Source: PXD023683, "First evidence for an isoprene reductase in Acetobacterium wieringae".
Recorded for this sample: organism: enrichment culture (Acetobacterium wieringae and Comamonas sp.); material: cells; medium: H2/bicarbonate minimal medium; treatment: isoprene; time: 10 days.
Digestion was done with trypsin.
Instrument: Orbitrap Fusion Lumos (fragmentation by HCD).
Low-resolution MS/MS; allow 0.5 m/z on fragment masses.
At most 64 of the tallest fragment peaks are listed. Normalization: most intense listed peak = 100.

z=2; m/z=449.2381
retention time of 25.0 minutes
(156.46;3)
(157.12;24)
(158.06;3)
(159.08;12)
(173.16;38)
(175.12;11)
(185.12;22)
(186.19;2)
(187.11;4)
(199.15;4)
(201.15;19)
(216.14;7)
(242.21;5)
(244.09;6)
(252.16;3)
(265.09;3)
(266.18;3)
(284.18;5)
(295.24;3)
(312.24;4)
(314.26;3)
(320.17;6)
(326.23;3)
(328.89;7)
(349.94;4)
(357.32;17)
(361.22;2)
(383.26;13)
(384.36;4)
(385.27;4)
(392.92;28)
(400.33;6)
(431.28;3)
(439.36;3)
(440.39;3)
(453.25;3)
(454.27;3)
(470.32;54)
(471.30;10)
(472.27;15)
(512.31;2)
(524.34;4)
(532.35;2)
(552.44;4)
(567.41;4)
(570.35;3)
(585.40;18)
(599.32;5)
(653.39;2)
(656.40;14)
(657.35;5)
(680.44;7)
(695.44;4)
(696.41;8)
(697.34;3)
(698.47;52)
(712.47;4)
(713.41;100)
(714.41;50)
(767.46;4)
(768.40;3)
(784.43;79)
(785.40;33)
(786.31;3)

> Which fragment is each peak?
{"y1-H2O or a2": 157.12, "W immonium": 159.08, "y1": 175.12, "b2": 185.12, "b3": 242.21, "y2-NH3": 295.24, "y2": 312.24, "y6 2+": 357.32, "y3": 383.26, "y3 13C": 384.36, "y7 2+": 392.92, "a4": 400.33, "y4-NH3": 453.25, "y4": 470.32, "y4 13C": 471.30, "y5": 656.40, "y5 13C": 657.35, "y6-NH3": 696.41, "y6-NH3 13C": 697.34, "y6": 713.41, "y6 13C": 714.41, "y7": 784.43, "y7 13C": 785.40}

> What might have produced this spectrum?
IAGWSAHR, very high